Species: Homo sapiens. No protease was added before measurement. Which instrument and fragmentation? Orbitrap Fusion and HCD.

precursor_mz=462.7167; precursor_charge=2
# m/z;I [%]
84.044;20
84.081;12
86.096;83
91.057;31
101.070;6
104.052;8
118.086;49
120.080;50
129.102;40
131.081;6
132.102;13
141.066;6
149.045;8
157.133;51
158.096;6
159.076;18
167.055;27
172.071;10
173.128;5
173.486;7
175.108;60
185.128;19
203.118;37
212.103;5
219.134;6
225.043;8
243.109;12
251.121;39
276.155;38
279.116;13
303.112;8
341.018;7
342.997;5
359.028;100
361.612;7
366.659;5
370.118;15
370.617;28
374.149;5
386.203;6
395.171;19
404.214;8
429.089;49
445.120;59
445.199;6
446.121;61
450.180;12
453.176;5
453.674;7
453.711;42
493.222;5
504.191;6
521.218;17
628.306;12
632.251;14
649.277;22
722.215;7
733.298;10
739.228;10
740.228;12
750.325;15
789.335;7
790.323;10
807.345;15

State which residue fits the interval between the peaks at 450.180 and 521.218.
Spacing 71.038 -> alanine (A), residue mass 71.037.

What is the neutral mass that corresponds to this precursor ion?
The m/z less the proton mass (1.00728), all multiplied by 2, is 923.419 Da.

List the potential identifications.
FMGNAQTGV
Confidence: 99%

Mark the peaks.
84.044 immonium Q-NH3 | 101.070 immonium Q | 104.052 immonium M | 118.086 y1 | 120.080 immonium F | 175.108 y2 | 243.109 GNA internal | 251.121 a2 | 276.155 y3 | 279.116 b2 | 303.112 MGN internal | 374.149 MGNA internal | 386.203 y4-H2O | 404.214 y4 | 450.180 b4 | 453.711 parent-H2O²⁺ | 493.222 a5 | 504.191 b5-NH3 | 521.218 b5 | 628.306 y7-H2O | 632.251 b6-NH3 | 649.277 b6 | 733.298 b7-NH3 | 750.325 b7 | 789.335 b8-H2O | 790.323 b8-NH3 | 807.345 b8